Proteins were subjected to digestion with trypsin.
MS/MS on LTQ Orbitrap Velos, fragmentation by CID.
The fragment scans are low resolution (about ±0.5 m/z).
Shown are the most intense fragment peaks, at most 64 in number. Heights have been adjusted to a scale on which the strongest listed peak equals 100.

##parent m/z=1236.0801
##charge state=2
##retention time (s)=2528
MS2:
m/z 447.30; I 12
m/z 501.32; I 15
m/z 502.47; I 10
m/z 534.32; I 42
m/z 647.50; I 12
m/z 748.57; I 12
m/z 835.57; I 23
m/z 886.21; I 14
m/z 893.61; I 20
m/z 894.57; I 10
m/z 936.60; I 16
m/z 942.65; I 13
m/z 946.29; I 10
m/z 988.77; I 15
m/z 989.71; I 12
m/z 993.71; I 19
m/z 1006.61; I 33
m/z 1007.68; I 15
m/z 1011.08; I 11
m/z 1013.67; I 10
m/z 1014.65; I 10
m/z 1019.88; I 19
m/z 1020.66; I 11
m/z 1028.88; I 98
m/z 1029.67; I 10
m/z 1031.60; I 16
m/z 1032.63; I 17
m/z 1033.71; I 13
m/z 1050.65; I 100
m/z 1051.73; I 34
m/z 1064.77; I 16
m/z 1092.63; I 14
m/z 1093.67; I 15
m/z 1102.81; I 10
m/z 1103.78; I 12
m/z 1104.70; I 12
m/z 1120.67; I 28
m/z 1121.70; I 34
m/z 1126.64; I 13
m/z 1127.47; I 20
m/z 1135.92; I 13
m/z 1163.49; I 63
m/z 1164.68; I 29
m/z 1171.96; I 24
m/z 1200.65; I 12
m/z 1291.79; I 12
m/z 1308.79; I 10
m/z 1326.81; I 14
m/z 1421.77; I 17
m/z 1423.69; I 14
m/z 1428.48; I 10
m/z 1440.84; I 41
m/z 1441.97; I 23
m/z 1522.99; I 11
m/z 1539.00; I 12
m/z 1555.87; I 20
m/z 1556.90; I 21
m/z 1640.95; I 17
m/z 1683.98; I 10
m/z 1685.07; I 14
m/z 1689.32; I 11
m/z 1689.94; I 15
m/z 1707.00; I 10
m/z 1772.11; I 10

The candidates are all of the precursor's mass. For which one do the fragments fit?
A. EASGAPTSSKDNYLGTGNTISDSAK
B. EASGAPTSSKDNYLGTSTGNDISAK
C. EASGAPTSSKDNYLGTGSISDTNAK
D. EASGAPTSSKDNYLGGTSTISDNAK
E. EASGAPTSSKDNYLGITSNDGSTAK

The peptide is EASGAPTSSKDNYLGGTSTISDNAK (D).

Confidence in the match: almost certain, 99%
What each peak is: y4+ at 447.30, y5+ at 534.32, y6+ at 647.50, y7+ at 748.57, y8+ at 835.57, y17++ at 886.21, y9+ at 936.60, y10+ at 993.71, b11-H2O+ at 1013.67, y20++ at 1028.88, b11+ at 1031.60, y11-H2O+ at 1032.63, y11-H2O+ 13C at 1033.71, y11+ at 1050.65, y11+ 13C at 1051.73, y22++ at 1092.63, b24++ or y12+ at 1163.49, y24++ at 1171.96, b13+ or y13-H2O+ at 1308.79, y13+ at 1326.81, b14+ at 1421.77, y14+ at 1440.84, y14+ 13C at 1441.97, y15+ at 1555.87, y15+ 13C at 1556.90, y16+ at 1683.98